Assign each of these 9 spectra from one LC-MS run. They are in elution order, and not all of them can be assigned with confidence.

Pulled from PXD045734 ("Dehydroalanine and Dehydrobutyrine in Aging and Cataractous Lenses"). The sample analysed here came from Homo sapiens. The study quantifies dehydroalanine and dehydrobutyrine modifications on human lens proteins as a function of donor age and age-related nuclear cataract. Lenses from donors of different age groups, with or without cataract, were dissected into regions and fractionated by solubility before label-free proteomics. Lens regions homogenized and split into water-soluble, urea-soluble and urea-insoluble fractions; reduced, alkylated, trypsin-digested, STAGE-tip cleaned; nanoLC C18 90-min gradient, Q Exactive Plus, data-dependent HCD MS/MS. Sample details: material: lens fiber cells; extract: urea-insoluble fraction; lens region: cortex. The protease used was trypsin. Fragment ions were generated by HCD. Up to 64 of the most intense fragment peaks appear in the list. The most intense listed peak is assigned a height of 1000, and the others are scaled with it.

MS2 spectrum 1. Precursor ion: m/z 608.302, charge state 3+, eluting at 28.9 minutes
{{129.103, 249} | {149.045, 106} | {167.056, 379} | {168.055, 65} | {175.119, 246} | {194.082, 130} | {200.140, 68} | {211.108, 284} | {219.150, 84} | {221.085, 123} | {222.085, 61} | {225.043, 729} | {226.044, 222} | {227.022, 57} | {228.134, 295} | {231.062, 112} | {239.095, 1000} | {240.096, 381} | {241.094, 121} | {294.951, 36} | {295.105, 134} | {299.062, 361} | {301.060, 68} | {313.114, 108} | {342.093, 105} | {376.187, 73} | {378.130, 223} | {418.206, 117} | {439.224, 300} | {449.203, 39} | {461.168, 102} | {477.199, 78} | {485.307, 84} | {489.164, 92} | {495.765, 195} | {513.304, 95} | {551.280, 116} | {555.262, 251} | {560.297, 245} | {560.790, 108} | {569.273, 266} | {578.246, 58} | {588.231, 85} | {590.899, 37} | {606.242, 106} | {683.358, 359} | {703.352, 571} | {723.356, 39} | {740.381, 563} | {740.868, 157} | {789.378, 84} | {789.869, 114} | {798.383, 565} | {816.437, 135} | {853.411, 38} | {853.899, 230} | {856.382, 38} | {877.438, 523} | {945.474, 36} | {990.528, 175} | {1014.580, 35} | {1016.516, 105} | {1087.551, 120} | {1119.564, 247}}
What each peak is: {"y1": 175.12, "a2": 200.14, "b2-NH3": 211.11, "b2": 228.13, "int(DD)": 231.06, "int(FVE)": 376.19, "int(DDF)": 378.13, "y3": 418.21, "y7²⁺": 439.22, "int(DDFV)": 477.20, "y8²⁺": 495.77, "y9-H2O²⁺": 551.28, "y4": 555.26, "b5-NH3": 588.23, "y5": 683.36, "b12²⁺": 703.35, "y6-NH3": 723.36, "y6": 740.38, "y12²⁺": 740.87, "y13-H2O²⁺": 789.38, "y13-NH3²⁺": 789.87, "y13²⁺": 798.38, "y14-H2O²⁺": 853.41, "y14-NH3²⁺": 853.90, "y7": 877.44, "y8": 990.53, "y9": 1119.56}
Top hit: VQDDFVEIHGKHNER (high, 99%)
Mods: none
Chemical formula: C78H119N25O26
Calculated monoisotopic mass: 1821.8758 Da
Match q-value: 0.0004
Protein's organism: Homo sapiens
Order not fixed by the main ion series: V1-Q2, D4-V6, N13-E14

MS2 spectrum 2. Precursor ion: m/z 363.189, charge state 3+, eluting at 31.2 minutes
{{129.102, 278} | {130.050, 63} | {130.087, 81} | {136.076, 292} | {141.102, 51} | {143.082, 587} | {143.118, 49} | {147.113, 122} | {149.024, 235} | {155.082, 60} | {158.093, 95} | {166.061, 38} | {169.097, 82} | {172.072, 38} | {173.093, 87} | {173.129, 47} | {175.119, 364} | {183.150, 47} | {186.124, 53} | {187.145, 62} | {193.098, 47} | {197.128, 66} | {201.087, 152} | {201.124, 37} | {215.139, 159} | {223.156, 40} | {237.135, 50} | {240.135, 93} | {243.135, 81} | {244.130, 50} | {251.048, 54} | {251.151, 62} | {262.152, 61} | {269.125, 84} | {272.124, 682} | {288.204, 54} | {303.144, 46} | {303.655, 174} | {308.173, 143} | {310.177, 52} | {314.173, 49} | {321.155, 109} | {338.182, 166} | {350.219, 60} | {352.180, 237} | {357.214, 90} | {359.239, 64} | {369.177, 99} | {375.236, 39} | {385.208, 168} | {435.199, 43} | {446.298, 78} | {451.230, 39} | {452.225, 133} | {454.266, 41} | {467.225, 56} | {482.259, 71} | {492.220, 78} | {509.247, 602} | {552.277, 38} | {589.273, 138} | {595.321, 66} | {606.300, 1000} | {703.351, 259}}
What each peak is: {"imm(Y)": 136.08, "b2": 143.08, "int(PG)": 155.08, "y1-NH3": 158.09, "int(GN)": 172.07, "int(AE-CO)": 173.09, "y1": 175.12, "int(AE)": 201.09, "int(EL-CO)": 215.14, "int(EL)": 243.14, "a3": 244.13, "int(PGN)": 269.13, "b3": 272.12, "y5²⁺": 303.66, "int(AEL)": 314.17, "y2-NH3": 321.16, "y2": 338.18, "y6²⁺": 352.18, "a4": 357.21, "b4": 385.21, "y3-NH3": 435.20, "y3": 452.23, "a5": 454.27, "b5": 482.26, "y4-NH3": 492.22, "y4": 509.25, "y5-NH3": 589.27, "y5": 606.30, "y6": 703.35}
Top hit: AAELPPGNYR (high, 99%)
Mods: none
Chemical formula: C48H74N14O15
Calculated monoisotopic mass: 1086.5458 Da
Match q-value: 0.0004
Protein's organism: Homo sapiens
Order not fixed by the main ion series: none

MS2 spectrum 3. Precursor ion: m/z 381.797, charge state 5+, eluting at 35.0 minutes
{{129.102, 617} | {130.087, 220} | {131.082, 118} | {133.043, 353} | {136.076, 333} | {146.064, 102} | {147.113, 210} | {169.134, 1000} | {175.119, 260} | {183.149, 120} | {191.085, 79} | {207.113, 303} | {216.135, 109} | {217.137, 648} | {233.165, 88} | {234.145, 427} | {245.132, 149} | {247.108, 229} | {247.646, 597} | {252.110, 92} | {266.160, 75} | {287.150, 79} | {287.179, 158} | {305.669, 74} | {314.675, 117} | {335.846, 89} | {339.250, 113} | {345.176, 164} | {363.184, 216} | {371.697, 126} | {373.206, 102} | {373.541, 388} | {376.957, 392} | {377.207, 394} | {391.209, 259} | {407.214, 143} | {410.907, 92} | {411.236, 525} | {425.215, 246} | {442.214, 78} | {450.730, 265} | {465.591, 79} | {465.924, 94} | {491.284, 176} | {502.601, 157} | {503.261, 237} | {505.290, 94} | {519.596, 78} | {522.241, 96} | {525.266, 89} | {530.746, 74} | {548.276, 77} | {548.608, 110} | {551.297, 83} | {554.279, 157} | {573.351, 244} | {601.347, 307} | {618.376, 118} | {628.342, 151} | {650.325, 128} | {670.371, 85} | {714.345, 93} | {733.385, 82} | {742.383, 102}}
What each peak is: {"y1-H2O": 129.10, "y1-NH3": 130.09, "imm(C(cam))": 133.04, "y1": 147.11, "y2-H2O": 216.14, "a2": 217.14, "y2": 234.15, "b2": 245.13, "y5-H2O²⁺": 305.67, "y5²⁺": 314.68, "y3-H2O": 345.18, "y3": 363.18, "y6²⁺": 371.70, "int(SFR)": 391.21, "y7²⁺": 407.21, "y8-NH3²⁺": 442.21, "y8²⁺": 450.73, "y4": 491.28, "y13³⁺": 525.27, "y9²⁺": 530.75, "y14³⁺": 554.28, "y5": 628.34, "y6": 742.38}
Top hit: LMSFRPIC(cam)SANHKESK (high, 99%)
Mods: carbamidomethylation on C8
Chemical formula: C81H133N25O24S2
Calculated monoisotopic mass: 1903.9397 Da
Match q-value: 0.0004
Protein's organism: Homo sapiens
Order not fixed by the main ion series: L1-M2, F4-I7

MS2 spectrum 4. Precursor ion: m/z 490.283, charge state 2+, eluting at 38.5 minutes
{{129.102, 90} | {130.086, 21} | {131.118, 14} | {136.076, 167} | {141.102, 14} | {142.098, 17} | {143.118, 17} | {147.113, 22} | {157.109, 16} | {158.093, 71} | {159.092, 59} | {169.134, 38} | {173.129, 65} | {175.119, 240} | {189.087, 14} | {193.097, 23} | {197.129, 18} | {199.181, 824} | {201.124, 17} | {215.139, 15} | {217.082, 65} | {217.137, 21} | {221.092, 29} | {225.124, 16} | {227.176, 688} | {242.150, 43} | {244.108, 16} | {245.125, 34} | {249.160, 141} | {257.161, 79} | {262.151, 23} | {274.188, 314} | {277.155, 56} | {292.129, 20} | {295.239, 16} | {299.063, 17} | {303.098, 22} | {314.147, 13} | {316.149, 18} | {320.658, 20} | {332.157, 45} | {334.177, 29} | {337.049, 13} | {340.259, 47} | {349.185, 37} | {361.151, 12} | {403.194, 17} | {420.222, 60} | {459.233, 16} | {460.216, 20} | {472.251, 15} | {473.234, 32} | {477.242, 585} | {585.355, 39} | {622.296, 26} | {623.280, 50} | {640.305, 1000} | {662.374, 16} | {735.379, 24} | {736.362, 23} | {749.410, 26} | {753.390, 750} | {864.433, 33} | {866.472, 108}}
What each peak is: {"imm(Y)": 136.08, "y1-H2O": 157.11, "y1-NH3": 158.09, "y1": 175.12, "int(YG-CO)": 193.10, "a2": 199.18, "int(YG)": 221.09, "b2": 227.18, "y2-NH3": 245.13, "int(IY-CO)": 249.16, "y2": 262.15, "int(IY)": 277.16, "int(YGA)": 292.13, "y6²⁺": 320.66, "y3-NH3": 332.16, "int(IYG)": 334.18, "b3": 340.26, "y3": 349.19, "y4-NH3": 403.19, "y4": 420.22, "y5-H2O": 459.23, "y5-NH3": 460.22, "y5": 477.24, "y6-H2O": 622.30, "y6-NH3": 623.28, "y6": 640.31, "y7-H2O": 735.38, "y7-NH3": 736.36, "y7": 753.39, "y8": 866.47}
Top hit: LLIYGASSR (high, 99%)
Mods: none
Chemical formula: C44H74N12O13
Calculated monoisotopic mass: 978.5498 Da
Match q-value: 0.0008
Protein's organism: Homo sapiens
Order not fixed by the main ion series: none

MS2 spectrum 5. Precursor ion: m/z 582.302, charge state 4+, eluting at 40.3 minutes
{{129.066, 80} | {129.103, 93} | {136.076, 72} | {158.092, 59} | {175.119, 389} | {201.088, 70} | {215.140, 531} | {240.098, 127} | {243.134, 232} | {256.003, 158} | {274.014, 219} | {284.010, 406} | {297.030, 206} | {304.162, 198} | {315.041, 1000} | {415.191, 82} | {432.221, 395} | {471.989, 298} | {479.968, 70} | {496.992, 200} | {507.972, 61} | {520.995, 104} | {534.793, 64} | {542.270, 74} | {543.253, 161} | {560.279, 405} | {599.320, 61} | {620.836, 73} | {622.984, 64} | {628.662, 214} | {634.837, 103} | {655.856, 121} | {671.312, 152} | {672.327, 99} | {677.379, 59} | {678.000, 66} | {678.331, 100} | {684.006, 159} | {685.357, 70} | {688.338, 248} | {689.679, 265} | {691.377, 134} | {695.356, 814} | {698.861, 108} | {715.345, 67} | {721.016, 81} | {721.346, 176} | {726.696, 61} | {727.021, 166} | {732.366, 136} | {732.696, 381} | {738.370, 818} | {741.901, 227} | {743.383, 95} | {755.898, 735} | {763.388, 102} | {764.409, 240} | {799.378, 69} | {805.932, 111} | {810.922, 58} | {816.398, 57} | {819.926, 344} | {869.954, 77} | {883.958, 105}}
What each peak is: {"y1-NH3": 158.09, "y1": 175.12, "int(EA)": 201.09, "a2": 215.14, "b2": 243.13, "y2": 304.16, "y3-NH3": 415.19, "y3": 432.22, "y4-H2O": 542.27, "y4-NH3": 543.25, "y4": 560.28, "y15³⁺": 628.66, "b11²⁺": 655.86, "y5-NH3": 671.31, "y5": 688.34, "b12²⁺": 691.38, "y17³⁺": 695.36, "y18³⁺": 738.37, "b13²⁺": 755.90, "y6-NH3": 799.38, "b14-H2O²⁺": 810.92, "y6": 816.40, "b14²⁺": 819.93, "b15²⁺": 883.96}
Top hit: LEAELREIRAEAEQQQQER (high, 99%)
Mods: none
Chemical formula: C95H160N32O36
Calculated monoisotopic mass: 2325.1673 Da
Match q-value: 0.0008
Protein's organism: Homo sapiens
Order not fixed by the main ion series: A3-E4, L5-E11

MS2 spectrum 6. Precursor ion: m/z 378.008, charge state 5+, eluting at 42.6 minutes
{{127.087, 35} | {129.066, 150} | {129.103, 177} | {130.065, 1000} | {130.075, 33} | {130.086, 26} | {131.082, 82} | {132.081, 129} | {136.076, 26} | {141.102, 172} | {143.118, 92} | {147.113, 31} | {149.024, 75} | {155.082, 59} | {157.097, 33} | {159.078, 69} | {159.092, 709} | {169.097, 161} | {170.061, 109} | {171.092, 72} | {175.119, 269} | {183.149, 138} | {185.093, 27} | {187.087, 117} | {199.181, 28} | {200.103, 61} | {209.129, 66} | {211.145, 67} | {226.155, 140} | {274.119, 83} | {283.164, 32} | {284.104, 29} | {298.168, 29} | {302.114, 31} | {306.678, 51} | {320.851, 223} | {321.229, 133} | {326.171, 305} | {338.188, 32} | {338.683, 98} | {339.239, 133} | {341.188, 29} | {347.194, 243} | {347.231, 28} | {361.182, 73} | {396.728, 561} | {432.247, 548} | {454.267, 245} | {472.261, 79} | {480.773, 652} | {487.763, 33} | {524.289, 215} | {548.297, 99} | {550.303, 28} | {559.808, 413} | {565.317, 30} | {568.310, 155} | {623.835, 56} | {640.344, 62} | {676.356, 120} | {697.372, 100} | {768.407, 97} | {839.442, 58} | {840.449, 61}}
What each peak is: {"int(GA)": 129.07, "int(AS-CO)": 131.08, "int(PA-CO)": 141.10, "int(SP-CO)": 157.10, "int(AS)": 159.08, "imm(W)": 159.09, "int(PA)": 169.10, "y1": 175.12, "int(PI-CO)": 183.15, "int(SP)": 185.09, "int(GAA)": 200.10, "b2-NH3": 209.13, "int(PI)": 211.15, "b2": 226.16, "int(DW-CO)": 274.12, "y4²⁺": 283.16, "int(DW)": 302.11, "y8³⁺": 320.85, "b3-H2O": 321.23, "int(PID)": 326.17, "y5-H2O²⁺": 338.19, "y5-NH3²⁺": 338.68, "b3": 339.24, "y5²⁺": 347.19, "y6²⁺": 396.73, "y7²⁺": 432.25, "b4": 454.27, "y8-NH3²⁺": 472.26, "y8²⁺": 480.77, "y9²⁺": 524.29, "y4-NH3": 548.30, "y10²⁺": 559.81, "y4": 565.32, "y12²⁺": 623.84, "b5": 640.34, "y5-NH3": 676.36, "b6": 697.37, "b7": 768.41, "b8": 839.44, "b8 iso1": 840.45}
Top hit: KPIDWGAASPAVQSFRR (high, 99%)
Mods: none
Chemical formula: C85H132N26O23
Calculated monoisotopic mass: 1884.9959 Da
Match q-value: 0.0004
Protein's organism: Homo sapiens
Order not fixed by the main ion series: K1-P2, S14-R16

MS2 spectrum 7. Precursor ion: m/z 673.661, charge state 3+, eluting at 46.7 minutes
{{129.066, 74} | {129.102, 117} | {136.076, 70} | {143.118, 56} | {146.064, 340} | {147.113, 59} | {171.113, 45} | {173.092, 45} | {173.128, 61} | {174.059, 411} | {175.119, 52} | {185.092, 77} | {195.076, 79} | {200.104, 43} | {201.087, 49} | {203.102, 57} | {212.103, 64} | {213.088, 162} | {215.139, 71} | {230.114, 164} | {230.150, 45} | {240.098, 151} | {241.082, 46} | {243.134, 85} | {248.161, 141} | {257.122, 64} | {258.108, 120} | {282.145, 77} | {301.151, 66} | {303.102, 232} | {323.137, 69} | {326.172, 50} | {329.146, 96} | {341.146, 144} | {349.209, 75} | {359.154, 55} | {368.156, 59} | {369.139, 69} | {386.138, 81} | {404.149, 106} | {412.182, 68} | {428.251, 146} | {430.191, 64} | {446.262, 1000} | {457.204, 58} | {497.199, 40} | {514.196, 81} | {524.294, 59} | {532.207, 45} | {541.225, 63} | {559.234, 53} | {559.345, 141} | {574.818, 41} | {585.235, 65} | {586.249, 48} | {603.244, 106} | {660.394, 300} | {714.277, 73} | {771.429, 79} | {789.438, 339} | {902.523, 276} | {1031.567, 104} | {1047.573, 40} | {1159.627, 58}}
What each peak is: {"y1-H2O": 129.10, "a1": 146.06, "y1": 147.11, "int(AE-CO)": 173.09, "b1": 174.06, "int(TT-H2O)": 185.09, "int(QA)": 200.10, "int(AE)": 201.09, "int(TT)": 203.10, "int(TQ-H2O)": 212.10, "int(TL)": 215.14, "int(TQ)": 230.11, "y2-H2O": 230.15, "int(EQ-H2O)": 240.10, "int(EL)": 243.13, "y2": 248.16, "int(EQ)": 258.11, "int(TQA)": 301.15, "b2": 303.10, "int(QAE)": 329.15, "int(ETQ-H2O)": 341.15, "y3": 349.21, "int(ETQ)": 359.15, "b3-H2O": 386.14, "b3": 404.15, "y4-H2O": 428.25, "int(ETQA)": 430.19, "y4": 446.26, "int(QAEQ)": 457.20, "b4-H2O": 514.20, "b4": 532.21, "y5": 559.35, "b5-H2O": 585.24, "b5": 603.24, "y6": 660.39, "b6-H2O": 714.28, "y7-H2O": 771.43, "y7": 789.44, "y8": 902.52, "y9": 1031.57, "y10": 1159.63}
Top hit: (ac)-METQAEQQELETLPTTK (high, 99%)
Mods: acetylation on the N-terminus
Chemical formula: C84H139N21O34S
Calculated monoisotopic mass: 2017.9514 Da
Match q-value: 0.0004
Protein's organism: Homo sapiens
Order not fixed by the main ion series: E6-Q7

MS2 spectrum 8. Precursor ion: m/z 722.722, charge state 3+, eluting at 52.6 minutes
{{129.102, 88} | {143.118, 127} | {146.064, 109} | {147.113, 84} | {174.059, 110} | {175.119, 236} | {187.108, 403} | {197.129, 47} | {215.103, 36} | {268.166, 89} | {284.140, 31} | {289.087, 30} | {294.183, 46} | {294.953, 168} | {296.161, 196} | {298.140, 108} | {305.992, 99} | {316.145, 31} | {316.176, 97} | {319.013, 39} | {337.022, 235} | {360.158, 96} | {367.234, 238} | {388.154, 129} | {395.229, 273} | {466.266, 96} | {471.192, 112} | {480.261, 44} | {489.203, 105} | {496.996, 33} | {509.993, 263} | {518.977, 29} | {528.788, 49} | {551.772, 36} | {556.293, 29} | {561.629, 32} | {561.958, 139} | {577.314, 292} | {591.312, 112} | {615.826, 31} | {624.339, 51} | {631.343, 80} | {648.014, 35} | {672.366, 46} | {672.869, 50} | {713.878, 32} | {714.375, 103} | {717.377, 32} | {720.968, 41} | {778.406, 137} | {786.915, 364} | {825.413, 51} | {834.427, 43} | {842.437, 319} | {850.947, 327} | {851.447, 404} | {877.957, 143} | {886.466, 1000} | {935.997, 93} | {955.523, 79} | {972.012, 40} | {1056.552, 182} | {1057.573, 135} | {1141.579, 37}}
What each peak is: {"y1": 175.12, "a2": 197.13, "a3": 268.17, "b3": 296.16, "y4²⁺": 316.18, "a4": 367.23, "b4": 395.23, "b5": 466.27, "y8²⁺": 551.77, "y9²⁺": 615.83, "y15³⁺": 624.34, "y4": 631.34, "y16³⁺": 648.01, "y10²⁺": 672.37, "y10²⁺ iso1": 672.87, "y11-H2O²⁺": 713.88, "y11-NH3²⁺": 714.38, "y12-NH3²⁺": 778.41, "y12²⁺": 786.92, "y6-NH3": 842.44, "y13²⁺": 850.95, "y13²⁺ iso1": 851.45, "y14-NH3²⁺": 877.96, "y14²⁺": 886.47, "y15²⁺": 936.00}
Top hit: (pyro)-QLAVAQQTLKNELDRYHR (high, 99%)
Mods: cyclisation to pyroglutamate on the N-terminus
Chemical formula: C94H152N30O29
Calculated monoisotopic mass: 2165.1341 Da
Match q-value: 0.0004
Protein's organism: Homo sapiens
Order not fixed by the main ion series: Q1-L2, Q7-T8, N11-D14, R15-H17

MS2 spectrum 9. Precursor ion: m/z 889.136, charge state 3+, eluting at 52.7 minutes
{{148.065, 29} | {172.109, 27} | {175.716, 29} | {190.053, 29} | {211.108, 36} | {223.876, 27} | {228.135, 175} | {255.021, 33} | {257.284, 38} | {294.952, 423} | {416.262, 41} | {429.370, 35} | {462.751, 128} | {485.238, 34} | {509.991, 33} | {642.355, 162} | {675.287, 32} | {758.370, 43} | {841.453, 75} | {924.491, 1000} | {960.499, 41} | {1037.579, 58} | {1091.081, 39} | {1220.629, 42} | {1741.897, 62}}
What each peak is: {"b2-NH3": 211.11, "b2": 228.14, "y4": 416.26, "y9²⁺": 462.75, "b4": 485.24, "y6": 642.36, "int(PGMLEM(ox))": 675.29, "b13²⁺": 758.37, "b7": 841.45, "y9": 924.49, "y10": 1037.58, "y20²⁺": 1091.08, "b15": 1741.90}
Top hit: VQQELSRPGMLEM(ox)LLPGQPEAVAR (low, 50%); else VQQELSRPGM(ox)LEMLLPGQPEAVAR (very low, 35%)
Localization is not certain.
Protein's organism: Homo sapiens